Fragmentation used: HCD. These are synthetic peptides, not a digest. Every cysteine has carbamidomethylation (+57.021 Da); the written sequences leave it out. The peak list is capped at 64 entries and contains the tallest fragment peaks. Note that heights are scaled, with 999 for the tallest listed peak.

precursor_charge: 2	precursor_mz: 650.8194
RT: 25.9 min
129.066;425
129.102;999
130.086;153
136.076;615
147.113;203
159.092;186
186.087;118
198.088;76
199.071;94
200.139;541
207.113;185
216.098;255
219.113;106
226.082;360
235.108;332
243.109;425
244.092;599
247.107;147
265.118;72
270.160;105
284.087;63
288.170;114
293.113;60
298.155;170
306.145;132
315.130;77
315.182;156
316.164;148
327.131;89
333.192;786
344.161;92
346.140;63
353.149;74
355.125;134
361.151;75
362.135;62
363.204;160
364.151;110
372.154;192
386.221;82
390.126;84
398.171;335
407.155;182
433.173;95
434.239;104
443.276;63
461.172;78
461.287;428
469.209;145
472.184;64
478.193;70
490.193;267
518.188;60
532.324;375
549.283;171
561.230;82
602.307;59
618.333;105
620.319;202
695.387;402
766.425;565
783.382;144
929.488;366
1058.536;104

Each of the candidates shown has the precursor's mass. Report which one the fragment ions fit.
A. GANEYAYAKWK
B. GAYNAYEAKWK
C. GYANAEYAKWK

Answer: A

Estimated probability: 0.99
Fragment ions: 147.113 is y1 | 333.192 is y2 | 461.287 is y3 | 532.324 is y4 | 695.387 is y5 | 766.425 is y6 | 929.488 is y7 | 1058.536 is y8 | 129.066 is b2 | 243.109 is b3 | 372.154 is b4 | 129.102 is y1-H2O | 130.086 is y1-NH3 | 315.182 is y2-H2O | 316.164 is y2-NH3 | 443.276 is y3-H2O | 226.082 is b3-NH3 | 355.125 is b4-NH3 | 518.188 is b5-NH3 | 186.087 is int. AN | 200.139 is int. AK | 207.113 is int. YA-CO | 216.098 is int. NE-CO | 235.108 is int. YA | 244.092 is int. NE | 265.118 is int. EY-CO | 293.113 is int. EY | 306.145 is int. AYA | 315.130 is int. ANE | 346.140 is int. EYA-H2O | 363.204 is int. YAK | 364.151 is int. EYA | 386.221 is int. AKW | 398.171 is int. YAY | 407.155 is int. NEY | 434.239 is int. AYAK | 469.209 is int. YAYA | 478.193 is int. ANEY | 549.283 is int. YAKW | 136.076 is Y immonium | 159.092 is W immonium